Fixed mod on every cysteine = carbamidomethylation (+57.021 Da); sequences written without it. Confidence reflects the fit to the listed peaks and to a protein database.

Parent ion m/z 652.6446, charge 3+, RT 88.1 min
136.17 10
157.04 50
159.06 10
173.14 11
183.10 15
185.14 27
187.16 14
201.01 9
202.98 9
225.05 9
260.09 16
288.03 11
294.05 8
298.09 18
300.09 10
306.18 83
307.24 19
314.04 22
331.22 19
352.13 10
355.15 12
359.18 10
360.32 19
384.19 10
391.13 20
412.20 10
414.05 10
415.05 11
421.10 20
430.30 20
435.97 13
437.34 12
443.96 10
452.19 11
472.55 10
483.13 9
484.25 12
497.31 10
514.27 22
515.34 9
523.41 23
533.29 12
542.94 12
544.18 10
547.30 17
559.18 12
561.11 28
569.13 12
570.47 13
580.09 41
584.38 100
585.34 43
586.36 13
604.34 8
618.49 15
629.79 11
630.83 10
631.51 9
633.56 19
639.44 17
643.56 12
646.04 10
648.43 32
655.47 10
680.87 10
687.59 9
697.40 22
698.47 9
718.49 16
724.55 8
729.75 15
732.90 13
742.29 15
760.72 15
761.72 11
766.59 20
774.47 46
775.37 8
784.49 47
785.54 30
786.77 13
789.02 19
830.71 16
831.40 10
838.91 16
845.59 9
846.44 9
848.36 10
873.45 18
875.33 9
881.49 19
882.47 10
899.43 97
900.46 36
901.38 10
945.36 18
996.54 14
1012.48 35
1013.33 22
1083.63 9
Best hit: VSGDVGMAGVAIDSIYDMR 99%
Mods: none | Mass error: -0.4 ppm | Explained intensity: 41% | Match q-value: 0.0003 | Neutral mass: 1954.912 Da | Order taken from the database: V1-S2, G3-D4, V5-G9, M18-R19
Peak annotations:
306.18 y2
421.10 y3
584.38 y4
697.40 y5
784.49 y6
899.43 y7
1012.48 y8
1083.63 y9
187.16 b2
359.18 b4
774.47 b9
873.45 b10
437.34 b10^2
157.04 y1-H2O
497.31 b6-H2O
159.06 a2
136.17 immonium Y
585.34 y4+i
698.47 y5+i
775.37 b9+i
785.54 y6+i
900.46 y7+i
1013.33 y8+i

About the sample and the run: The origin of the sample is Methylorubrum extorquens PA1. Conditions of this sample: strain: PA1; material: bacterial cells. Digestion was done with trypsin. Instrument: Orbitrap Fusion; fragmentation: HCD. Fragment tolerance: 0.5 m/z.